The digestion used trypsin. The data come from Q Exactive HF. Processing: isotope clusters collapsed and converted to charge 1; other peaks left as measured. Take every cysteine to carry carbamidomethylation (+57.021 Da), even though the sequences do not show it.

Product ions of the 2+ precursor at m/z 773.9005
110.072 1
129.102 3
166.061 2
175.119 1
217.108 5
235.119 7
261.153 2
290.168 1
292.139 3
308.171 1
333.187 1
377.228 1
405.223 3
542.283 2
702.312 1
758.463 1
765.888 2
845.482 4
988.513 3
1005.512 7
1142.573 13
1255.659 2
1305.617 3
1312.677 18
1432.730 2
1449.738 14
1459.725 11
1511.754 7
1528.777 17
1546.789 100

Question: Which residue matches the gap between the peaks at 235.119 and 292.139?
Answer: Subtraction gives 57.020, which matches the residue mass of glycine (G) (57.021).

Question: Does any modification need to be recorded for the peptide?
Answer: The answer is no.

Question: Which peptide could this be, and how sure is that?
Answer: PHGLHCSGGVVLASR (near certain)

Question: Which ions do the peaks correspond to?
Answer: 175.119 y1; 333.187 y3; 845.482 y9; 1005.512 y10; 1142.573 y11; 1255.659 y12; 1312.677 y13; 1449.738 y14; 235.119 b2; 292.139 b3; 405.223 b4; 542.283 b5; 702.312 b6; 217.108 b2-H2O; 377.228 a4; 1546.789 prec; 308.171 int HGL; 110.072 H immonium

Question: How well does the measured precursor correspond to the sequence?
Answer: The calculated value is m/z 773.8990, and the resulting error is +1.9 ppm.

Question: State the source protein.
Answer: V-type proton ATPase subunit E1 (VHA-E1, Q39258), residues 181 to 195 (shared; other genes: 1).

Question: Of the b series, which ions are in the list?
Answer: b2, b3, b4, b5 and b6.